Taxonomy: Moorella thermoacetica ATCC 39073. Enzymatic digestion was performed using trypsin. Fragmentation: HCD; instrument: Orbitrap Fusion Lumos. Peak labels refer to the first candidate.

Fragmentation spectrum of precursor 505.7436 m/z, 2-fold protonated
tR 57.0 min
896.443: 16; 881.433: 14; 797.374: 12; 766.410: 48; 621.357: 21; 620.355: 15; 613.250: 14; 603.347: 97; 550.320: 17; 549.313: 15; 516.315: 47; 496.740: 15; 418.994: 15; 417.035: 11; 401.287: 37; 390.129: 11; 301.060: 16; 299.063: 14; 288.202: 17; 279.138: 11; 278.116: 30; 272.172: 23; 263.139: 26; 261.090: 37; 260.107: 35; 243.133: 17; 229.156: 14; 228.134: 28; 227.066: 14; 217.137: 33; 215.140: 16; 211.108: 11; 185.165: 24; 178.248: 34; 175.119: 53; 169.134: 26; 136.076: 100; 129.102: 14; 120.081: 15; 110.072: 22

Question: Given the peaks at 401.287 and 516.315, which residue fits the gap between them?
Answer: The gap is 115.028, which matches aspartate (D), residue mass 115.027.

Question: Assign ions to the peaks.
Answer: 136.076: imm. Y, 603.347: y5, 175.119: y1, 766.410: y6, 516.315: y4, 401.287: y3, 288.202: y2, 496.740: p-H2O++, 881.433: y7, 227.066: b2-H2O, 390.129: b3-H2O

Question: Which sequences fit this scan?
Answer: EDYSDLIR
Assignment confidence: 99%

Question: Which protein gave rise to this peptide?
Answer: Diaminopimelate decarboxylase (lysA, Q2RIR2), residues 415 to 422; number of other genes with the same peptide: 1.

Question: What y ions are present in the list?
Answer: y1, y2, y3, y4, y5, y6 and y7.

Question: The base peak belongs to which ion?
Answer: The peak at m/z 136.076 comes from imm. Y, that is, the immonium ion of tyrosine.